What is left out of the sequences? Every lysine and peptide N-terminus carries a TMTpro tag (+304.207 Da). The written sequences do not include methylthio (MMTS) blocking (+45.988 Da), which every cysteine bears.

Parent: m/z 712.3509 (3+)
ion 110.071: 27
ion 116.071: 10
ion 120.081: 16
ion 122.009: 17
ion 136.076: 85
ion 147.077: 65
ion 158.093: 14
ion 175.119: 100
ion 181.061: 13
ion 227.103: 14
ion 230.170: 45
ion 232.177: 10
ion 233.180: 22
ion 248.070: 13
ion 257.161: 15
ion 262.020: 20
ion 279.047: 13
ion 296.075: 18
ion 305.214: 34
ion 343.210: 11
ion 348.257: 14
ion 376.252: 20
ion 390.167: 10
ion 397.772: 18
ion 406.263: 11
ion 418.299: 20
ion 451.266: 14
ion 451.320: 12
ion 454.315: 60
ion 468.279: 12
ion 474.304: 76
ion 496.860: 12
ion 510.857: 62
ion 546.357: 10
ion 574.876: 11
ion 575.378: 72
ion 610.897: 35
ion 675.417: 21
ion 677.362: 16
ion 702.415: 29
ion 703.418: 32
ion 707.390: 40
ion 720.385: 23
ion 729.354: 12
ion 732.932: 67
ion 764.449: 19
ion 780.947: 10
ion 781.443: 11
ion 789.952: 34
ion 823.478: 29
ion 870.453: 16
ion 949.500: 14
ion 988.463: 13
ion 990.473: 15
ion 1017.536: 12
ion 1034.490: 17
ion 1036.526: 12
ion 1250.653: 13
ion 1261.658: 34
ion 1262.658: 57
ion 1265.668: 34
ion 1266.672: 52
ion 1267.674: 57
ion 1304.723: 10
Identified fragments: 147.077 -> y1 | 296.075 -> y2 | 397.772 -> b2(2+) | 454.315 -> b3(2+) | 510.857 -> b4(2+) | 575.378 -> b5(2+) | 610.897 -> b6(2+) | 675.417 -> b7(2+) | 732.932 -> b8(2+) | 789.952 -> b9(2+) | 279.047 -> y2-NH3 | 780.947 -> b9-H2O(2+) | 781.443 -> b9-NH3(2+) | 305.214 -> intact tag
Sequences that fit:
- GKLIEAEDNM(ox)NCQ [confident, 99%]
PTMs: oxidation on M10; Elemental formula: C75[13C]14H149N19[15N]4O30S3; Calculated mass: 2134.0354 Da; Precursor mass error: -2.1 ppm; Share of listed intensity explained: 30%; Bonds covered: 10 of 12; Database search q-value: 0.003; From protein: Small nuclear ribonucleoprotein Sm D3 (SNRPD3, P62318); Residues: 30-42; Species: Homo sapiens; Measured neutral mass: 2134.031 Da; Cleavage: one end was not made by the enzyme

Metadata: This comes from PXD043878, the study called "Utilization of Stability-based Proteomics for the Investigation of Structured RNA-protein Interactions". The sample is from Homo sapiens. Sample details: strain: LNCaP; material: nuclear lysate. The proteins underwent trypsin digestion. The measurements used Orbitrap Exploris 480 as the mass spectrometer and HCD for fragmentation.